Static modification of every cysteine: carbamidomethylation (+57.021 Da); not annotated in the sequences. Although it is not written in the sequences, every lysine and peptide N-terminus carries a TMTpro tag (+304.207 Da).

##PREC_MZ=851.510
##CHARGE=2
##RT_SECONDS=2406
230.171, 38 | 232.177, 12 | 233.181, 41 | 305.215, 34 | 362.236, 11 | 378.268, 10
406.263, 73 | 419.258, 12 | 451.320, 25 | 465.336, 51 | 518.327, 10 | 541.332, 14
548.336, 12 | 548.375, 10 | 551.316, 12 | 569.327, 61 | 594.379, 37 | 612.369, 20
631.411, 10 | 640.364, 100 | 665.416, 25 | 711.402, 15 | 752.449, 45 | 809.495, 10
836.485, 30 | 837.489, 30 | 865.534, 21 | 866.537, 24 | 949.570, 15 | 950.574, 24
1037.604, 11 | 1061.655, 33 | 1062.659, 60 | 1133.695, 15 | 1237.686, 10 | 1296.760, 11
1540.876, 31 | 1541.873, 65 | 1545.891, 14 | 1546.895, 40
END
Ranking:
* TAAYVNAIE(me)K 80%
* TAAYVNIAE(me)K 5%
Observed mass: 1701.005 Da
Fragment assignments, taking the likeliest candidate:
intact tag	305.215
a1	378.268
b1	406.263
y1	451.320
b3	548.336
y7-NH3^2+	569.327
y2	594.379
y9-NH3^2+	640.364
b4	711.402
y9	1296.760

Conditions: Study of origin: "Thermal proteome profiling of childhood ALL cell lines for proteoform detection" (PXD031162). Origin (species): Homo sapiens. The sample: material: cells; health: childhood B cell precursor acute lymphoblastic leukemia; extract: soluble protein after heat treatment; fraction: 56. The sample was digested using trypsin. MS/MS on Q Exactive HF, fragmentation by HCD.